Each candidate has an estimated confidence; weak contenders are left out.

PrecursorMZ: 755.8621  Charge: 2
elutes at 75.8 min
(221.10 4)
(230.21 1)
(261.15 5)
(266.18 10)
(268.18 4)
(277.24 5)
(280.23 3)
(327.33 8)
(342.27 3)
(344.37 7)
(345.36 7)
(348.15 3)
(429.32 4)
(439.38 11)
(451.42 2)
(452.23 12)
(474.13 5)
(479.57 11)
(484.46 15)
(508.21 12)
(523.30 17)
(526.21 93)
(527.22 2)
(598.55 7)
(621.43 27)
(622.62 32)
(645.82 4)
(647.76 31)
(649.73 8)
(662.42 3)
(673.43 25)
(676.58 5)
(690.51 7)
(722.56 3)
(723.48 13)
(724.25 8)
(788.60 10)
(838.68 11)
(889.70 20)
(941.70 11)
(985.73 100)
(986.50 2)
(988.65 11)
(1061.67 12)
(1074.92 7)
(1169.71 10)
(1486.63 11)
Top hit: (itraq8)-FAVTDFPSC(cam)Y (confident)
Modified residues: an iTRAQ 8-plex tag on the N-terminus and carbamidomethylation on C9 | Formula: C63[13C]7H99N14[15N]O20S | Matched intensity: 60% | Bond coverage: 8 of 9 | Measured neutral mass: 1509.710 Da | Specificity: one end was not made by the enzyme | Residues whose order the peaks leave open: C9-Y10
Identified fragments: 342.27 (y2), 429.32 (y3), 452.23 (b1), 508.21 (y4-H2O), 523.30 (b2), 526.21 (y4), 527.22 (y4 13C), 622.62 (b3), 673.43 (y5), 723.48 (b4), 788.60 (y6), 838.68 (b5), 889.70 (y7), 985.73 (b6), 988.65 (y8), 1169.71 (b8)

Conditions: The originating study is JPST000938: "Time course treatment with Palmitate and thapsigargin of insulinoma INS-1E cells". Source organism: Rattus rattus. Sample conditions: material: INS-1E insulinoma cells; strain: INS-1E. Enzymatic digestion was performed using trypsin. MS instrument: LTQ Orbitrap Velos | fragmentation: CID. Fragment masses are of low resolution, good to about 0.5 m/z.